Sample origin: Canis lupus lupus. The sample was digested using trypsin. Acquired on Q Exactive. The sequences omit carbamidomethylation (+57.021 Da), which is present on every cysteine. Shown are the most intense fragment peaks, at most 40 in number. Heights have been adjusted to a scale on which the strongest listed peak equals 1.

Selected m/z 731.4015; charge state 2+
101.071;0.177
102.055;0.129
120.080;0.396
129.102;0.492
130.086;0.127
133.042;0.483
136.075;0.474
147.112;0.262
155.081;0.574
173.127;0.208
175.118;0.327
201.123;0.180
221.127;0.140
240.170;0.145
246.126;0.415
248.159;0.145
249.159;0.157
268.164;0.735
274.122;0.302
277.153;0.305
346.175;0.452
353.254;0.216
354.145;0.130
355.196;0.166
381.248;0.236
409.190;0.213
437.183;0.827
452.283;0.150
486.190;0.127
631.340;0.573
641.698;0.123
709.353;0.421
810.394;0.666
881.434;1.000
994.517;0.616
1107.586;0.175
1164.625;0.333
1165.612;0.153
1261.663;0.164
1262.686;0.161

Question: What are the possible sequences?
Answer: LSPGLLATGQFETK
Certainty: 99%
Runners-up: -

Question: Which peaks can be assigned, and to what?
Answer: 101.071 imm Q; 102.055 imm E; 120.080 imm F; 129.102 y1-H2O; 130.086 y1-NH3; 147.112 y1; 155.081 internal-PG; 173.127 a2; 201.123 b2; 248.159 y2; 268.164 internal-PGL; 355.196 b4; 381.248 internal-PGLL; 452.283 internal-PGLLA; 631.340 y12++; 709.353 y6; 810.394 y7; 881.434 y8; 994.517 y9; 1164.625 y11; 1261.663 y12

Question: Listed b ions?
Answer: b2 and b4.

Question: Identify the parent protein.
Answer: Hexokinase-2 (HK2, A0A8C0RZJ3), residues 324 to 337; it is shared, with other genes numbering 2.